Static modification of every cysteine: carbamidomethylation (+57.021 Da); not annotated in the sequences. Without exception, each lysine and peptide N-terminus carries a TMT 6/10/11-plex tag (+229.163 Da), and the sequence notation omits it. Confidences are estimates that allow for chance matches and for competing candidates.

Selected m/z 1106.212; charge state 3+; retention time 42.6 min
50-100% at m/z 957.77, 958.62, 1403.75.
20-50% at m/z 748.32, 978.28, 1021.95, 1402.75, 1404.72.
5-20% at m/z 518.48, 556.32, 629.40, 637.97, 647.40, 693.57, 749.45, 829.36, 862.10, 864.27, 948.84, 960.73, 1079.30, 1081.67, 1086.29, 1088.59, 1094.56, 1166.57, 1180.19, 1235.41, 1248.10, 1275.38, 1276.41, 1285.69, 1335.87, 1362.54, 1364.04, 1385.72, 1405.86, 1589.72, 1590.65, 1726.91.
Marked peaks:
y5: 647.40
y6: 748.32
y11: 1362.54
y13: 1589.72
y16(2+): 957.77
y17(2+): 1021.95
b3: 556.32
b5: 829.36
b9(2+): 637.97
b10: 1402.75
b13: 1726.91
b13(2+): 864.27
y5-H2O: 629.40
b10-NH3: 1385.72
y6 iso1: 749.45
Assignment: NLVSWESQTQPQVQVQDEEITEDDLR as its M+1 isotope
Confidence: tentative, 55%
Other candidates: NLVSWESQTQPQVQ[Deamidated]VQDEEITEDDLR, doubtful, 15%; NLVSWESQTQ[Deamidated]PQVQVQDEEITEDDLR, doubtful, 5%; NLVSWESQTQPQ[Deamidated]VQVQDEEITEDDLR, doubtful, 5%
Protein match: Syntaxin-7 (STX7, O15400)
Organism: Homo sapiens
Neutral mass: 3315.614 Da (M+1 peak)

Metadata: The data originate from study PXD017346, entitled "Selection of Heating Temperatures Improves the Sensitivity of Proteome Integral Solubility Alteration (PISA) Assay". Source organism: Homo sapiens. Conditions of this sample: material: cell line lysate. The digesting enzyme was trypsin. Recorded with CID fragmentation (instrument: Orbitrap Fusion). Fragments were measured at unit resolution, so match them within 0.5 m/z.